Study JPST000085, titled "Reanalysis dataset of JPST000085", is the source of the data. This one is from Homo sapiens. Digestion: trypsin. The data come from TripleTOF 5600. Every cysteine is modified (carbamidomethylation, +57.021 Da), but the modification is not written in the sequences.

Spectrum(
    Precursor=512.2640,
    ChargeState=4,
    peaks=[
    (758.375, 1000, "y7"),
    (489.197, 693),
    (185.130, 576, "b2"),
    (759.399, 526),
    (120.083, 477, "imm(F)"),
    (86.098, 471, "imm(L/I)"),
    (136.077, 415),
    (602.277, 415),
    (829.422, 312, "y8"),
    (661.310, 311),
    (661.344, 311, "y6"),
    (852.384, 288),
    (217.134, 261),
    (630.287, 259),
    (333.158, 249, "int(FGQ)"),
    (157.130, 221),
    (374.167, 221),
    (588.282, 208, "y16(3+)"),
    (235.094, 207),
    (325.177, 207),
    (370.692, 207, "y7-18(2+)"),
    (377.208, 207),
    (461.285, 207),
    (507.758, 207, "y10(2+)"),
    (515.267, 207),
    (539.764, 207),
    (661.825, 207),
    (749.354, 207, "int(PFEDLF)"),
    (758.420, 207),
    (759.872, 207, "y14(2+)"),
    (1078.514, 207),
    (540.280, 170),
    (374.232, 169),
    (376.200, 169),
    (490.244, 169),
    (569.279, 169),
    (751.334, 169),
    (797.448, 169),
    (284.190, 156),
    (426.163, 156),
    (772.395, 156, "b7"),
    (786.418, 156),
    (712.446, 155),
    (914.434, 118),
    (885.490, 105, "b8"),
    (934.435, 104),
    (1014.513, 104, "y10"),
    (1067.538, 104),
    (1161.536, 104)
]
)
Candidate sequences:
#1 ALVPFEDLFGQAPGGERDK | 90%
Modifications: none
Molecular formula: C92H140N24O29
Monoisotopic mass: 2045.0218 Da
Mass error: +2.5 ppm
Explained intensity: 38%
Protein match: Evolutionarily conserved signaling intermediate in Toll pathway, mitochondrial (ECSIT, Q9BQ95)
Protein positions: 68-86